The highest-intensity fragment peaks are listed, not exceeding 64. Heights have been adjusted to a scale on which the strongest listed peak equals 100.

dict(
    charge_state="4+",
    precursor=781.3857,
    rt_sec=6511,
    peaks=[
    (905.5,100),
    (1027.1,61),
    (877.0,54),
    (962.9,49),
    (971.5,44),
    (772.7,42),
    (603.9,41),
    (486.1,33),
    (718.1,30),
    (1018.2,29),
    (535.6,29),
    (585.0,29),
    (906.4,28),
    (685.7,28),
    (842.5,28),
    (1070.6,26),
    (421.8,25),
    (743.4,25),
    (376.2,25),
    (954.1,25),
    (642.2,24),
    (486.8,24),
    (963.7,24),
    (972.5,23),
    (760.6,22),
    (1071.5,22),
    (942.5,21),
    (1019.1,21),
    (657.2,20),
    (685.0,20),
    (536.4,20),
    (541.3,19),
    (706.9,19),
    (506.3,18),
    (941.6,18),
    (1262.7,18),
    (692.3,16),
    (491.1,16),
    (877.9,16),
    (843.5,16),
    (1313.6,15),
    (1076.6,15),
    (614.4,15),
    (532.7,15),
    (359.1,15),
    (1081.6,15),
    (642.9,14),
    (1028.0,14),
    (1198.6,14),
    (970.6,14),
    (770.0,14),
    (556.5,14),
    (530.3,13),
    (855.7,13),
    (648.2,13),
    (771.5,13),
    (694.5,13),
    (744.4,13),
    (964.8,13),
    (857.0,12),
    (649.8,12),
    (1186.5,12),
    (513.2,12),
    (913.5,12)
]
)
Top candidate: [TMT6plex]-ELAAEVEVQDGPNEDGEMFM[Oxidation]RPGK[TMT6plex], 60%; or [TMT6plex]-ELAAEVEVQDGPNEDGEM[Oxidation]FMRPGK[TMT6plex], 35%
From protein: Cytochrome c1, heme protein, mitochondrial (CYC1, P08574)
Taxon: Homo sapiens
Measured neutral mass: 3121.514 Da
Fragment assignments for the leading candidate:
376.2 y1
530.3 y3
556.5 y7 2+
603.9 y14 3+
614.4 b4
706.9 y10 2+
743.4 b5
744.4 b5 M+1
771.5 y11 2+
842.5 b6
843.5 b6 M+1
877.0 y13 2+
905.5 y14 2+
913.5 b15 2+
962.9 y15 2+
971.5 b7
972.5 b7 M+1
1027.1 y16 2+
1070.6 b8
1071.5 b8 M+1
1076.6 y17 2+
1198.6 b9
1313.6 b10

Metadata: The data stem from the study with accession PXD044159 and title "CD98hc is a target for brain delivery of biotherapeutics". The biological material was derived from Homo sapiens. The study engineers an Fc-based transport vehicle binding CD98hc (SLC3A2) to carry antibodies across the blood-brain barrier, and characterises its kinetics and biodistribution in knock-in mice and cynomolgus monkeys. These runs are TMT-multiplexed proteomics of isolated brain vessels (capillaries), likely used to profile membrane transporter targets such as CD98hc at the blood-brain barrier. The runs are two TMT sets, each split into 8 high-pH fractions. Enzymatic digestion was performed using trypsin. For these measurements the instrument was Orbitrap Fusion and fragmentation was done by CID. The fragment scans are low resolution (about ±0.5 m/z).